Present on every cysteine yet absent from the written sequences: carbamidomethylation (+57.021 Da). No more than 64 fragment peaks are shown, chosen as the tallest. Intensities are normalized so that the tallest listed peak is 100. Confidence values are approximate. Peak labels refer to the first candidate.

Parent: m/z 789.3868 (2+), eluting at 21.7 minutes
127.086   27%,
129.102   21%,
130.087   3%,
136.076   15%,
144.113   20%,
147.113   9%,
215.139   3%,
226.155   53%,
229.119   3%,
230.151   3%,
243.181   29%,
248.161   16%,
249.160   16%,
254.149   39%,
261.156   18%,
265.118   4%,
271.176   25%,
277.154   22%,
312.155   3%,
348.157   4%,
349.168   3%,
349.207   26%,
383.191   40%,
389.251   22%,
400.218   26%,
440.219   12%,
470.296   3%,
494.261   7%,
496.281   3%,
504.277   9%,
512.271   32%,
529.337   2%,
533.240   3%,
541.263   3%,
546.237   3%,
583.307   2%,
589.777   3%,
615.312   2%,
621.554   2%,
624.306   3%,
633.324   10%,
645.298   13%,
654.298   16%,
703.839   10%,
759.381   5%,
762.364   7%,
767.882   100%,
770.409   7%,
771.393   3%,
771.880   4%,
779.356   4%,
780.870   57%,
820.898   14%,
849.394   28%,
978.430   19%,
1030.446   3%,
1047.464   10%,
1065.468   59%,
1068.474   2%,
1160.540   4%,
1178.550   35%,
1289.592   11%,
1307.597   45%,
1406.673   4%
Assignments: y1 = 147.11; y3 = 261.16; y4 = 389.25; y5 = 504.28; y6 = 633.32; y7 = 762.36; y8 = 849.39; y9 = 978.43; y10 = 1065.47; y10(2+) = 533.24; y11 = 1178.55; y11(2+) = 589.78; y12 = 1307.60; y12(2+) = 654.30; y13 = 1406.67; y13(2+) = 703.84; b2 = 271.18; b3 = 400.22; y1-H2O = 129.10; y1-NH3 = 130.09; y6-H2O = 615.31; y10-H2O = 1047.46; y11-H2O = 1160.54; y12-H2O = 1289.59; y12-H2O(2+) = 645.30; b2-NH3 = 254.15; b3-NH3 = 383.19; b4-NH3 = 496.28; b5-NH3 = 583.31; a1 = 144.11; a2 = 243.18; precursor-NH3(2+) = 780.87; int(VE) = 229.12
Ranking: {"[Carbamyl]-KVELSESEEDKGGK": 0.95}
Modifications: carbamylation on the N-terminus
Formula: C64H108N18O28
Calculated monoisotopic mass: 1576.7580 Da
Intensity explained: 60%
Source protein: Serine/arginine repetitive matrix protein 1 (SRRM1, Q8IYB3)
Protein positions: 459-472

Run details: The sample analysed here came from Homo sapiens. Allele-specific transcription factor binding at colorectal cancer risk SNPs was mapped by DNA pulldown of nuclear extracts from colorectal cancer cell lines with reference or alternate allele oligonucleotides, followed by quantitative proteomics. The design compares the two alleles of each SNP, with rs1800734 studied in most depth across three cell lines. The proteins underwent trypsin digestion. The fragments were produced by HCD.